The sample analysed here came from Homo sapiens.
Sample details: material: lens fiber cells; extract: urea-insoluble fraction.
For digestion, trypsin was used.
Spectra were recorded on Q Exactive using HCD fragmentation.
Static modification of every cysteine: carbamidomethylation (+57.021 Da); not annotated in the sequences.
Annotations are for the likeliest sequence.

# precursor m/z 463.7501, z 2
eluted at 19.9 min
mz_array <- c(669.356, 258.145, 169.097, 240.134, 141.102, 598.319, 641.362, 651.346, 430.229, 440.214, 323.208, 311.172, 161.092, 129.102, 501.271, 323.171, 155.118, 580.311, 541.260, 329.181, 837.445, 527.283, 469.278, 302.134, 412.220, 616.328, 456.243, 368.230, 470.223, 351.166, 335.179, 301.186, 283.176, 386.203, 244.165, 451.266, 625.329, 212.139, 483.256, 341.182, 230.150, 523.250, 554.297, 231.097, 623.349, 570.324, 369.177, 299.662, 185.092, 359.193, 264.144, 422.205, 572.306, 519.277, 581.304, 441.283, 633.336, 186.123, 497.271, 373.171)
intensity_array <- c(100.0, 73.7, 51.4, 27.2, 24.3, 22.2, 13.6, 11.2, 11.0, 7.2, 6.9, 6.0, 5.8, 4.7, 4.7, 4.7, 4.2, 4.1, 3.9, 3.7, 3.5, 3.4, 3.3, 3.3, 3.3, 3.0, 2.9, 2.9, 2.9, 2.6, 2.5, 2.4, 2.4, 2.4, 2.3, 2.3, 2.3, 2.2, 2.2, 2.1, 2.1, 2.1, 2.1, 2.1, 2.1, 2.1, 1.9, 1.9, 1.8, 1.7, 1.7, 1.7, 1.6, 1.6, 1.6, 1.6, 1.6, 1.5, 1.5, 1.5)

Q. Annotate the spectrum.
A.
m/z 161.092: y2 +AA
m/z 258.145: y3 +P
m/z 329.181: y4 +A
m/z 497.271: y6 +PA
m/z 230.150: b2 +KT
m/z 359.193: b3 +E
m/z 430.229: b4 +A
m/z 527.283: b5 +P
m/z 264.144: b5(2+)
m/z 598.319: b6 +A
m/z 299.662: b6(2+)
m/z 669.356: b7 +A
m/z 335.179: b7(2+)
m/z 837.445: b9 +PA
m/z 240.134: y3-18
m/z 311.172: y4-18
m/z 212.139: b2-18
m/z 341.182: b3-18
m/z 412.220: b4-18
m/z 580.311: b6-18
m/z 651.346: b7-18
m/z 570.324: a6
m/z 641.362: a7
m/z 141.102: int AP-28
m/z 169.097: int AP
m/z 231.097: int TE
m/z 302.134: int TEA
m/z 369.177: int EAPA

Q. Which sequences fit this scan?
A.
  KTEAPAAPAA 0.99

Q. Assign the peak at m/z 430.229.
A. The peak at m/z 430.229 is assigned to b4, which represents the first 4 residues (KTEA), charge 1+.

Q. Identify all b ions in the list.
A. b2, b3, b4, b5, b6, b7 and b9.